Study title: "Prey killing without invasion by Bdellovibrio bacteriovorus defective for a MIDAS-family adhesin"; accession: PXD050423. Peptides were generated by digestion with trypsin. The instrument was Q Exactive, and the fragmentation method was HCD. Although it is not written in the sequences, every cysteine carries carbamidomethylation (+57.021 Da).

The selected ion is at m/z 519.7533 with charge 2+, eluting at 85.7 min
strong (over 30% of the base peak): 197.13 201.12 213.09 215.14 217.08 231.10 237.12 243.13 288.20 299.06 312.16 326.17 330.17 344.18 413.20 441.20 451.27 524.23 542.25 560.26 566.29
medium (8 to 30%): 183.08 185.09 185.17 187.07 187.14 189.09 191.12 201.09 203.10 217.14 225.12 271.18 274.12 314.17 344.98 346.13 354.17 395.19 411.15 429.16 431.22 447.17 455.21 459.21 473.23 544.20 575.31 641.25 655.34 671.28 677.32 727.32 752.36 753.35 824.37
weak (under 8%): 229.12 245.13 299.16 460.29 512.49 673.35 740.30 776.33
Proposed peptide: TDITELEAF, 99%
Mass error: +0.3 ppm
Explained intensity: 36%
Precursor neutral mass: 1037.492 Da
Labelled peaks: {"189.09": "a2+", "217.08": "b2+", "237.12": "y2+", "312.16": "b3-H2O+", "314.17": "internal LEA", "326.17": "internal ITE-H2O", "330.17": "b3+", "344.18": "internal ITE", "413.20": "b4-H2O+", "431.22": "b4+", "459.21": "internal DITE", "473.23": "internal TELE", "542.25": "b5-H2O+", "560.26": "b5+", "673.35": "b6+"}